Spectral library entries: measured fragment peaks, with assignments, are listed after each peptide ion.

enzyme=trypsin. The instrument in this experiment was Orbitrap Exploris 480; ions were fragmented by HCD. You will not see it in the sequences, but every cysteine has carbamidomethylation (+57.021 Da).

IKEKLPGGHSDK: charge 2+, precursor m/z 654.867
101.071   6
102.055   51 immonium E
110.071   11 immonium H
119.842   4
129.102   88 y1-H2O
130.050   6
130.086   5 y1-NH3
147.113   9 y1
181.062   4
217.083   7
227.066   5
240.133   19
241.080   6
242.186   20 b2
245.077   12
258.147   4
286.140   8
349.170   10 y3
355.232   5 b6^2
371.228   21 b3
390.214   5
394.866   5
399.225   8
407.296   4
463.271   36
499.326   16 b4
520.781   20
525.263   7 y10-H2O^2
527.325   9
534.284   8 y10^2
534.773   4
551.223   6 internal-PGGHSD
564.766   6
581.815   12 b11^2
585.310   6
594.398   16 b5-H2O
598.330   30 y11^2
600.277   5 y6
612.407   20 b5
628.313   6
628.822   27
629.638   8
630.277   15
632.963   6
645.864   16 precursor-H2O^2
646.366   25 precursor-NH3^2
650.313   5
666.314   9
666.660   9
672.326   15
672.648   6
679.312   11 y7-H2O
693.344   9
697.326   100 y7
703.003   5
703.335   8
709.336   16
715.006   27
715.338   14
746.325   5
749.600   6
750.342   5
752.013   10
757.872   7
758.022   29
758.356   12
759.318   7
792.396   5 y8-H2O
795.030   7
795.345   6
801.050   14
810.414   23 y8
811.403   9
837.345   6
839.385   26
874.345   16
882.411   6
938.508   24 y9
945.397   6
1003.397   6
1049.545   6 y10-H2O
1067.545   46 y10
Certainty: confident, 99%

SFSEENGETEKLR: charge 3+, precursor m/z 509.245
101.071   5
102.055   11 immonium E
105.066   2
110.071   14
114.055   3
120.081   37 immonium F
127.086   4
129.102   32
130.086   4
136.076   7
143.081   4
143.118   6
147.113   5
159.092   7
162.091   7
171.077   6
175.090   5
175.119   16 y1
189.086   5 internal-SE-CO
199.071   4 internal-SE-H2O
203.084   5
207.112   100 a2
209.092   3
213.087   2
216.097   7 internal-EN-CO
217.080   5 internal-SE
226.118   4
235.107   10 b2
241.082   2
243.145   2
244.092   4 internal-EN
246.156   5
272.171   14
287.148   2
288.203   5 y2
307.144   2
313.112   3
331.126   3
359.214   3
416.299   5 y3
416.730   2 y7^2
417.219   5
452.228   2
457.219   2
458.249   3
460.169   3 internal-SEEN
480.566   2
481.247   3
486.247   2
500.278   3
500.764   4
501.250   2
501.715   3
501.937   2
505.975   11
506.222   4
516.290   4
529.263   2 y9-H2O^2
533.235   4
538.272   14 y9^2
539.267   2
540.285   3
545.348   4
569.294   3
580.284   4
587.295   3
588.797   11
616.382   8
620.289   2
620.787   3
628.792   6
629.297   8
631.614   2
634.291   3
637.303   6 y11-H2O^2
637.803   11 y11-NH3^2
646.306   43 y11^2
654.264   3
661.309   5
662.321   2
674.627   5
679.286   6
693.823   6
701.367   7
702.371   10
713.432   3
717.428   9
718.290   3
720.349   2
746.383   4
762.359   2
775.349   4
782.818   3
814.452   4
815.452   6
832.452   17 y7
861.418   2
961.493   8
1075.539   6 y9
1076.526   3
Certainty: fairly confident, 95%

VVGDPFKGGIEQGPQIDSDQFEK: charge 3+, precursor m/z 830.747
101.071   25 immonium Q
102.055   12 immonium E
110.071   9
115.086   9
120.081   16 immonium F
127.086   7 internal-GP-CO
129.065   5
129.102   34 y1-H2O
133.043   5
136.076   13
147.113   13 y1
155.081   7 internal-GP
159.091   4
171.149   100 a2
175.089   6
175.119   5
199.144   51 b2
217.133   4 internal-PF-CO
226.118   18 internal-PQ
240.097   4
245.130   6 internal-PF
256.166   6 b3
272.124   6 internal-VGD
276.154   7 y2
283.139   13 internal-QGP
371.192   19 b4
373.227   6
423.224   10 y3
454.232   5 internal-PQID
470.223   6
471.228   10
551.285   12 y4
552.280   4
595.271   10 y10-NH3^2
600.354   5 internal-PFKGGI
603.785   36 y10^2
615.312   5 b6
632.298   12 y11^2
642.827   5 b13^2
666.316   7 y5
687.822   8 y12-NH3^2
725.873   5
729.393   8
730.381   5
744.400   4
753.339   22 y6
755.361   6
765.329   6
772.400   6
773.387   5
782.405   6
803.418   8 b16-NH3^2
813.405   13
814.393   5
817.394   5 y14^2
821.913   6
822.407   12
825.071   4 precursor-NH3^3
825.394   4
857.447   18 b9
868.366   60 y7
887.443   5
901.442   8
914.466   10
938.959   5
952.491   4
970.546   12 b10
971.537   10
972.484   4
981.450   39 y8
1012.491   5
1023.509   5
1027.523   5
1029.501   11
1052.015   10 y19-NH3^2
1052.506   15
1052.984   6
1060.533   22 y19^2
1061.020   52
1086.515   8
1092.485   10 y9-NH3
1099.576   13 b11
1101.563   5
1109.514   11 y9
1118.522   5
1138.035   10 y21-NH3^2
1146.554   22 y21^2
1147.044   49
1166.250   5
1196.576   8
1205.600   7
1206.574   31 y10
1227.638   13 b12
1228.634   14 b12 iso1
1263.585   24 y11
1284.658   13 b13
1285.662   14 b13 iso1
1286.641   5
1374.615   5 y12-NH3
1748.807   5
Certainty: confident, 99%

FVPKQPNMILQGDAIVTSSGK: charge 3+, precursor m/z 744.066
101.071   32 immonium Q
102.055   14
104.053   14 immonium M
110.071   16
113.071   8
120.081   100 immonium F
129.102   44 y1-H2O
133.043   9
136.076   30
147.113   10 y1
157.134   11 internal-AI-CO
159.091   9
169.132   6
172.071   9
175.119   23
185.128   10 internal-AI
185.164   17 internal-IV-CO
189.068   6
199.179   7
201.122   6 internal-VT
204.133   6 y2
213.160   11 internal-IV
219.149   100 a2
226.117   7 internal-QP
226.153   17 internal-PK
228.134   7 b4-NH3^2
242.150   14 internal-LQ
244.091   7 internal-GDA
244.165   10
247.143   42 b2
291.164   7 y3
302.151   6
318.120   7
348.678   9
351.200   6
354.214   16 internal-PKQ
357.120   11
374.147   11
378.198   13 y4
391.222   11
405.220   16
461.759   7
470.205   7
471.746   12 b8^2
479.244   33 y5
487.231   7
498.302   18
499.300   6
507.912   9
522.769   14 y11-H2O^2
525.792   10
565.303   7
578.313   37 y6
588.321   7 y12^2
600.344   6 b5
611.809   7
612.316   10
630.395   7
656.356   12
663.307   11
679.319   6
689.362   10
691.398   21 y7
696.347   29 internal-PKQPNM
698.348   6
726.366   23 b13-NH3^2
738.363   8
740.372   7
760.413   7
761.368   29
762.435   19 y8
795.393   6
809.433   47
818.374   8
841.456   10
871.433   6 y17-NH3^2
877.462   18 y9
879.424   19
922.518   24
928.965   9
929.457   16
934.481   88 y10
936.469   6
942.484   27 b8
964.478   12
966.471   8
984.023   12 y19-NH3^2
992.531   51 y19^2
1021.516   9
1045.517   19 y11-NH3
1050.583   12
1055.565   14 b9
1062.539   47 y11
1090.966   6
1140.542   7
1168.610   7
1175.625   40 y12
1177.597   6
1244.681   6
1630.844   10 y16
Certainty: confident, 99%

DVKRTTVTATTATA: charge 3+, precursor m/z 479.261
101.071   5
102.055   11
104.053   4
110.071   35
116.071   8
120.081   8
127.087   4
129.102   100
130.087   6
136.076   13
143.082   4
143.118   7
145.097   11
147.113   7
155.082   5
157.097   20
157.133   7
161.092   6
167.082   5
171.112   7
173.092   24 y2-H2O
173.129   5
175.120   10
183.113   5
185.092   8
187.108   20 a2
189.087   6
191.103   41 y2
201.088   4
201.124   6
215.102   4 b2
226.118   4
228.134   16
234.637   6
244.129   14 y3-H2O
256.128   9
283.164   11
283.665   11
325.119   12
331.207   7
345.175   5 y4-H2O
380.214   7
380.544   8
386.738   6
425.731   9
426.233   16
426.905   7
434.245   5
434.915   8
448.215   5
451.262   4 b8^2
457.755   4
458.258   6
464.261   4
467.251   4
467.586   7
468.271   8
469.267   6
473.261   24 precursor-H2O^3
474.248   5
483.753   5
485.883   7
486.217   9
486.777   7 b9^2
514.293   4
523.295   6
525.785   4
528.296   18 b10-H2O^2
537.300   10 b10^2
547.290   6 y11^2
547.794   16
556.810   6
557.313   7
561.304   4
563.244   5
563.812   4
565.320   20
565.809   4
569.815   28
573.821   4
578.820   27 b11-H2O^2
584.342   9
587.825   11 b11^2
602.339   6 y12-H2O^2
604.827   5
605.331   10
614.339   8 b12-H2O^2
618.319   5
623.346   4 b12^2
633.317   4
639.850   6
706.362   5
728.319   13
754.398   4
813.878   4
850.455   9
851.456   18
883.493   4 b8-H2O
966.490   6
972.548   7 b9
Certainty: confident, 99%